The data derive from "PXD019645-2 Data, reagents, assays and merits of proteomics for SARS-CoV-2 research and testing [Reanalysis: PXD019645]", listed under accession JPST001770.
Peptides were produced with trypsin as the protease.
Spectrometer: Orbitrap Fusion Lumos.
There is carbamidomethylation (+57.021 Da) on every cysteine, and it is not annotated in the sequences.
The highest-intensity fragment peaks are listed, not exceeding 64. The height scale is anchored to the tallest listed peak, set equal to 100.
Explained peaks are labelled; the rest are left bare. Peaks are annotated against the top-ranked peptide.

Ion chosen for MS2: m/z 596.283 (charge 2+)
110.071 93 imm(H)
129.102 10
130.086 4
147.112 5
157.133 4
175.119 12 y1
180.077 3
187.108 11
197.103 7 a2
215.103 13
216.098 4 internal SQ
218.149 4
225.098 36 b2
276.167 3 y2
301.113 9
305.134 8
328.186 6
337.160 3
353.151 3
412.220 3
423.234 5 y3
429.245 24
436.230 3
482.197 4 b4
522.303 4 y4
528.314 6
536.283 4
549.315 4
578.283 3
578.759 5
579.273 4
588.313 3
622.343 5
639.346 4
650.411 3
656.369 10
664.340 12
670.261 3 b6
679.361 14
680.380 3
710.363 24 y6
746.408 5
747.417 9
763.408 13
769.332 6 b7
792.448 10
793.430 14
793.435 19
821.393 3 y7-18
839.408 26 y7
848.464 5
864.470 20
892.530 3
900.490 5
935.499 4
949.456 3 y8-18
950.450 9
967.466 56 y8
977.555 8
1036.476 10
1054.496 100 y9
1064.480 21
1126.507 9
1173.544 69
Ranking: {"HSQEGMVFTR": "confident"}
PTMs: none
Monoisotopic mass: 1190.5502 Da
Backbone bonds with an ion: 8 of 9
Probable second peptide in the scan: DVLAHQVPNAK [z=2] - y1 147.112, b2 215.103, y2 218.149, b3 328.186, y4 429.245, y5 528.314, b5 536.283, y6 656.369, b6 664.340, b7 763.408, y7 793.430, y8 864.470, y9 977.555